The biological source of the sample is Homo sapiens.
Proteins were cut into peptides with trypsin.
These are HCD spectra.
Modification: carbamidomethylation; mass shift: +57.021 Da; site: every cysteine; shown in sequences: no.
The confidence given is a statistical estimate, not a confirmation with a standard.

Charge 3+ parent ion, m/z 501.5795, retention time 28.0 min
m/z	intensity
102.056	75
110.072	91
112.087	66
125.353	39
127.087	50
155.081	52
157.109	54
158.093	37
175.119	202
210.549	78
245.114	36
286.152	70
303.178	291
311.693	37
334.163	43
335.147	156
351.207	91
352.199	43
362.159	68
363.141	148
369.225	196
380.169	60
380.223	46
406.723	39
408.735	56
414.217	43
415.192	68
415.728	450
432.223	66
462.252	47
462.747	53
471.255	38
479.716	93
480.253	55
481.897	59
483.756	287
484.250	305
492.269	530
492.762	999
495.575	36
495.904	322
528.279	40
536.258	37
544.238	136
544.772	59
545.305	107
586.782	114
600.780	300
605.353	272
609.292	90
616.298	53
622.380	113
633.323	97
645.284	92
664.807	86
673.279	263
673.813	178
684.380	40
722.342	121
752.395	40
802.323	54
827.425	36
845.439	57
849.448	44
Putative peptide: REEEEERLEQR
Confidence in the match: high, 99%
Modified residues: none
Calculated monoisotopic mass: 1501.7121 Da
Precursor error: +3.0 ppm
Bond coverage: 10 of 10
Species: Homo sapiens
Neutral mass: 1501.717 Da
Stretches of unproven order: none
Marked peaks: 102.06 [Imm-E], 112.09 [Imm-R-NH3], 157.11 [y1-H2O], 158.09 [y1-NH3], 175.12 [y1], 286.15 [b2], 303.18 [y2], 351.21 [y5++], 406.72 [y6-H2O++], 415.19 [b3], 415.73 [y6++], 432.22 [y3], 479.72 [b7++], 480.25 [y7++], 495.58 [parent-H2O+++], 495.90 [parent-NH3+++], 528.28 [y4-NH3], 536.26 [b8++], 544.24 [b4], 544.77 [y8++], 545.31 [y4], 600.78 [b9++], 609.29 [y9++], 645.28 [a5], 664.81 [b10++], 673.28 [b5], 673.81 [y10++], 684.38 [y5-NH3], 802.32 [b6]